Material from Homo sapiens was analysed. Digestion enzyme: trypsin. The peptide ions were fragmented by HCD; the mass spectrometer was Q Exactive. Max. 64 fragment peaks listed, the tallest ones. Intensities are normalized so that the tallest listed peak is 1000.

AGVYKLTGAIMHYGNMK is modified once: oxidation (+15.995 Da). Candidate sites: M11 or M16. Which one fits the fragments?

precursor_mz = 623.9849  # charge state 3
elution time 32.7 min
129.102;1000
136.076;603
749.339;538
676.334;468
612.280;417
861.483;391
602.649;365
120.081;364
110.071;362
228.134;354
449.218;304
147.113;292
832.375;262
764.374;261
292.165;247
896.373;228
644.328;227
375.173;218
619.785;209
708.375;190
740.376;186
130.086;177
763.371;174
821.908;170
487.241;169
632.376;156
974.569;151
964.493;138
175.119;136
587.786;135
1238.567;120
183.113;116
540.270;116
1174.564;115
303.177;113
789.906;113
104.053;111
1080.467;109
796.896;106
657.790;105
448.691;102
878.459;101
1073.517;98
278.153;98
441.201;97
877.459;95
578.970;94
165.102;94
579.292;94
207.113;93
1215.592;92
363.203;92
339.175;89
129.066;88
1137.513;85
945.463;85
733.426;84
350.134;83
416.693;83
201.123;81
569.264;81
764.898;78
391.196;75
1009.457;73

It is on M11, making the peptide AGVYKLTGAIM(+15.99)HYGNMK. Ion(s) y4 at 449.218, y5 at 612.280 and y6 at 749.339: match for M11, no match for M16.

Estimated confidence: 99%
Matched peaks: y1 at 147.113; y2 at 278.153; y4 at 449.218; y5 at 612.280; y6 at 749.339; y6++ at 375.173; y7 at 896.373; y7++ at 448.691; y8 at 1009.457; y10 at 1137.513; y10++ at 569.264; y11 at 1238.567; y11++ at 619.785; y12++ at 676.334; y13++ at 740.376; y14++ at 821.908; b2 at 129.066; b3 at 228.134; b4 at 391.196; b6 at 632.376; b7 at 733.426; b9 at 861.483; b10 at 974.569; b15++ at 796.896; y1-H2O at 129.102; y1-NH3 at 130.086; y7-CH4SO at 832.375; y7-CH4SO++ at 416.693; y8-CH4SO at 945.463; y10-CH4SO at 1073.517; y11-CH4SO at 1174.564; y11-CH4SO++ at 587.786; y12-CH4SO++ at 644.328; y13-CH4SO++ at 708.375; y14-CH4SO++ at 789.906; a4 at 363.203; prec-CH4SO+++ at 602.649; int(YK) at 292.165; immonium M at 104.053; immonium H at 110.071; immonium Y at 136.076